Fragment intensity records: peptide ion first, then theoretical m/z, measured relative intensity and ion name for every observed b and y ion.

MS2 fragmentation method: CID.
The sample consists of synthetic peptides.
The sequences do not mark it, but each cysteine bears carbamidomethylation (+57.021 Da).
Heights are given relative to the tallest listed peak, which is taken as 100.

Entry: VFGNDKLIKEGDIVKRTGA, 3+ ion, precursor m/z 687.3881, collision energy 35
1173.6586;3 y11
1144.6361;2 b10
1045.5636;7 y10
1015.5935;2 b9
986.0547;3 b18 2+
981.0444;20 y18 2+
957.5440;2 b17 2+
916.5211;14 y9
907.5101;100 y17 2+
907.0201;5 b16 2+
887.4985;11 b8
878.9995;9 y16 2+
859.4996;4 y8
828.9696;2 b15 2+
821.9780;8 y15 2+
774.4145;6 b7
764.4645;21 y14 2+
744.4727;15 y7
715.3879;3 b13 2+
700.4170;11 y13 2+
661.3304;9 b6
658.8459;5 b12 2+
643.8750;17 y12 2+
631.3886;22 y6
601.3324;4 b11 2+
587.3329;15 y11 2+
572.8217;6 b10 2+
533.2354;8 b5
532.3202;14 y5
523.2855;10 y10 2+
508.3004;1 b9 2+
458.7642;9 y9 2+
444.2529;3 b8 2+
430.2534;3 y8 2+
404.2252;5 y4
387.7109;1 b7 2+
372.7400;6 y7 2+
247.1441;2 b2

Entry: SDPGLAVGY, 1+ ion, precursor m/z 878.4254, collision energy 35
697.3515;34 b8
676.3665;56 y7
640.3301;100 b7
541.2617;22 b6
470.2245;6 b5
409.2082;2 y4

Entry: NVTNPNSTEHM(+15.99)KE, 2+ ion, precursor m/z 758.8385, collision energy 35
1303.5583;29 y11
1202.5106;25 y10
1088.4677;51 y9
991.4149;1 y8
877.3720;6 y7
790.3400;2 y6
727.3369;100 b7
701.8170;26 y12 2+
689.2923;4 y5
652.2828;68 y11 2+
621.2644;3 b11 2+
601.7590;8 y10 2+
560.2497;3 y4
547.7467;2 b10 2+
544.7375;13 y9 2+
526.2620;4 b5
496.2111;6 y8 2+
429.2092;25 b4

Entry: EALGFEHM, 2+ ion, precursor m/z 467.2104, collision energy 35
784.3624;5 b7
733.3338;17 y6
620.2497;92 y5
563.2283;44 y4
518.2609;2 b5
416.1598;87 y3
402.6891;4 y7 2+
392.6848;7 b7 2+
371.1925;3 b4
367.1705;100 y6 2+
314.1711;5 b3
310.6285;1 y5 2+
287.1172;11 y2
201.0870;7 b2
150.0583;3 y1

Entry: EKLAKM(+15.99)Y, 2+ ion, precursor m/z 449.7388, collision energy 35
641.3327;100 y5
570.3610;14 b5
528.2487;71 y4
457.2115;29 y3
385.2175;43 y6 2+
371.2289;29 b3
329.1166;29 y2
182.0812;14 y1

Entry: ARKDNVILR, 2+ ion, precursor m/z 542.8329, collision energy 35
910.5469;39 b8
857.5203;37 y7
797.4628;19 b7
729.4254;31 y6
684.3787;8 b6
614.3984;100 y5
585.3104;5 b5
507.3144;8 y8 2+
500.3555;27 y4
471.2674;76 b4
455.7771;8 b8 2+
429.2638;10 y7 2+
401.2871;8 y3
399.2350;22 b7 2+
356.2405;14 b3
342.6930;3 b6 2+
288.2030;10 y2
236.1373;2 b4 2+
228.1455;14 b2
175.1190;27 y1

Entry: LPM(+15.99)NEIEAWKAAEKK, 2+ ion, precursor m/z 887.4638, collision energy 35
1416.7482;5 y12
1299.6401;2 b11
1228.6030;2 b10
1173.6626;10 y10
1100.5081;5 b9
1060.5786;10 y9
931.5359;12 y8
914.4288;2 b8
860.4988;10 y7
843.3917;100 b7
830.9218;32 y14 2+
814.4111;5 b14 2+
782.3954;20 y13 2+
750.3636;27 b13 2+
714.3491;8 b6
708.8777;5 y12 2+
674.4196;12 y6
650.3237;2 b11 2+
601.2650;5 b5
546.3246;8 y5
475.2875;2 y4

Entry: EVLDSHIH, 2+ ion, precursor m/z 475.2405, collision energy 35
721.3628;100 y6
608.2787;71 y5
493.2518;43 y4
457.2293;57 b4
361.1850;71 y6 2+
229.1183;43 b2
156.0768;14 y1

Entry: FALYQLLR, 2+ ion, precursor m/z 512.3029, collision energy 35
876.5302;9 y7
849.4869;19 b7
805.4930;100 y6
736.4028;14 b6
692.4090;87 y5
623.3188;11 b5
529.3456;45 y4
495.2602;44 b4
438.7687;11 y7 2+
403.2502;44 y6 2+
401.2871;23 y3
346.7081;3 y5 2+
332.1969;23 b3
288.2030;25 y2
219.1128;47 b2
175.1190;14 y1

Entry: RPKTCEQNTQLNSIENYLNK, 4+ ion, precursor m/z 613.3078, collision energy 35
1095.5341;3 b18 2+
1094.5476;5 y9
1038.9919;3 b17 2+
980.5048;9 y8
957.4603;3 b16 2+
900.4356;4 b7
893.4727;14 y7
835.9176;13 b14 2+
780.3887;100 y6
779.3755;39 b13 2+
772.3770;3 b6
768.7061;17 b19 3+
765.3742;1 y19 3+
735.8596;32 b12 2+
730.6918;15 b18 3+
692.9971;24 b17 3+
678.8381;27 b11 2+
651.3461;20 y5
638.6426;2 b16 3+
622.2960;32 b10 2+
604.3195;2 y10 2+
600.6284;24 b15 3+
558.2667;11 b9 2+
557.6141;11 b14 3+
547.7775;13 y9 2+
537.3031;8 y4
519.9194;59 b13 3+
507.7429;7 b8 2+
490.7560;13 y8 2+
483.3038;1 b4
452.8945;12 b11 3+
450.7214;1 b7 2+
447.2400;12 y7 2+
415.1998;5 b10 3+
390.6980;4 y6 2+
382.2561;2 b3
374.2398;8 y3
372.5136;5 b9 3+
326.1767;2 y5 2+
261.1557;8 y2
254.1611;2 b2

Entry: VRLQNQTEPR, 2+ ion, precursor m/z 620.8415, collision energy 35
1066.5640;2 b9
985.5061;10 y8
969.5112;100 b8
872.4221;2 y7
840.4686;4 b7
744.3635;3 y6
739.4210;3 b6
630.3206;1 y5
611.3624;29 b5
571.3073;2 y9 2+
502.2620;2 y4
497.3195;3 b4
401.2143;1 y3
272.1717;64 y2
256.1768;2 b2
175.1190;2 y1

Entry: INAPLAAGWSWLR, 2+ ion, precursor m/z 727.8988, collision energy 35
1280.6786;8 b12
1227.6633;14 y11
1167.5946;5 b11
1156.6262;72 y10
1059.5735;6 y9
981.5153;9 b10
946.4894;27 y8
894.4832;19 b9
875.4523;41 y7
804.4152;71 y6
747.3937;22 y5
708.4039;15 b8
671.3568;18 y12 2+
651.3824;30 b7
614.3353;75 y11 2+
580.3453;21 b6
578.8167;100 y10 2+
561.3143;32 y4
530.2903;4 y9 2+
509.3082;7 b5
474.2823;18 y3
438.2298;1 y7 2+
396.2242;4 b4
299.1714;19 b3
288.2030;7 y2
228.1343;14 b2

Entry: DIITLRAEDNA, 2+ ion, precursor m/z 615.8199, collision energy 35
1141.5848;1 b10
1027.5419;34 b9
1002.5214;48 y9
912.5149;100 b8
889.4374;90 y8
788.3897;31 y7
783.4723;33 b7
712.4352;56 b6
675.3057;53 y6
571.2960;56 b10 2+
558.3064;5 y10 2+
556.3341;13 b5
519.2045;29 y5
514.2745;5 b9 2+
501.7644;54 y9 2+
456.7611;5 b8 2+
448.1674;14 y4
445.2223;1 y8 2+
443.2500;21 b4
356.7213;1 b6 2+
342.2024;26 b3
319.1248;21 y3
229.1183;30 b2
204.0979;6 y2